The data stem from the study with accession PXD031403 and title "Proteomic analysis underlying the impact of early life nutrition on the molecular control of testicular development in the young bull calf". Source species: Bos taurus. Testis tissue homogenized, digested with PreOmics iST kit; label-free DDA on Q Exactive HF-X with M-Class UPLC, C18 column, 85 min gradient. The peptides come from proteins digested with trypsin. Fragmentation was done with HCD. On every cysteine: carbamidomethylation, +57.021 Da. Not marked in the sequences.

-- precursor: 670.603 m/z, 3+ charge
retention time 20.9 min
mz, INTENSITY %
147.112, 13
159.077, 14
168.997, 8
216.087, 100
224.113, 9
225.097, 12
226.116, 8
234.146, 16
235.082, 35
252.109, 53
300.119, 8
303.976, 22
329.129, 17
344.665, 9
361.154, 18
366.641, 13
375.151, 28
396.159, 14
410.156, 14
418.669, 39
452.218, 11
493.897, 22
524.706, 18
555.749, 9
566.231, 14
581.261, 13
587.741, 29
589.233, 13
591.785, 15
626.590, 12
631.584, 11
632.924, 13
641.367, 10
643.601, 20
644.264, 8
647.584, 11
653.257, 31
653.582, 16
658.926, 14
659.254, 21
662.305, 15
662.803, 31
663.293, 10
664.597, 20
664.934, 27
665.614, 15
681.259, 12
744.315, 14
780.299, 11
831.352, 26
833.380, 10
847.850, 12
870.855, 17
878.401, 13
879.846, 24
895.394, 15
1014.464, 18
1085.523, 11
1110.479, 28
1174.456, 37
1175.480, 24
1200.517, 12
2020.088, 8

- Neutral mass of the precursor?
  2008.787 Da, where the mass equals 3 times (m/z − 1.00728).

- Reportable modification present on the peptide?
  Yes. Reportable: oxidation on M16.

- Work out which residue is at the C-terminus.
  Lysine, written K.

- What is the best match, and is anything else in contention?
  NHGESSHSPDMSYEAM[+15.9949]SK
How sure: confident

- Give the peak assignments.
  147.112: y1, 224.113: a2, 234.146: y2, 235.082: b2-NH3, 252.109: b2, 300.119: int(SPD), 366.641: b7-NH3 2+, 375.151: b7 2+, 410.156: b8-NH3 2+, 418.669: b8 2+, 452.218: y4, 524.706: b10 2+, 581.261: y5, 587.741: y10 2+, 664.597: precursor-H2O 3+, 664.934: precursor-NH3 3+, 744.315: y6, 831.352: y7, 847.850: y16-CH4SO 2+, 870.855: y16-H2O 2+, 879.846: y16 2+, 1110.479: y10-CH4SO, 1174.456: y10

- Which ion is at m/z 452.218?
  m/z 452.218 is labelled y4, which refers to the last 4 residues (AMSK), charge 1+.

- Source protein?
  sn-1-specific diacylglycerol lipase ABHD11 (ABHD11, Q3SZ73), residues 92 to 109.